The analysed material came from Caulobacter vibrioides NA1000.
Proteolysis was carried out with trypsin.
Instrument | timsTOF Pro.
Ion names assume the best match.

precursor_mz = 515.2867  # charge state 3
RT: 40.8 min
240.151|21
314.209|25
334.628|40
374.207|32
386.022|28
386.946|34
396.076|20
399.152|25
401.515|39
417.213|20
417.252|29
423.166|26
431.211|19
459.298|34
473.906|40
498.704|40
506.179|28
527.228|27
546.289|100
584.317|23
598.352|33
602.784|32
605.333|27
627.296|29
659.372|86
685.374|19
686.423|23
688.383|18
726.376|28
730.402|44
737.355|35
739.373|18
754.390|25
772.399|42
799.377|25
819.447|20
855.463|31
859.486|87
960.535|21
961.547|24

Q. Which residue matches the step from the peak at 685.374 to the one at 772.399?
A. The residue matching the gap of 87.025 is serine (S), residue mass 87.032.

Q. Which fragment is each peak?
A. 546.29 y4, 859.49 y7, 659.37 y5, 772.40 b7, 417.25 y3, 314.21 int(SIL), 754.39 b7-18, 961.55 y8 isotope, 584.32 b5, 960.54 y8, 685.37 b6

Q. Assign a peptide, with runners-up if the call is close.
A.
  AREQVTSILEELR	99%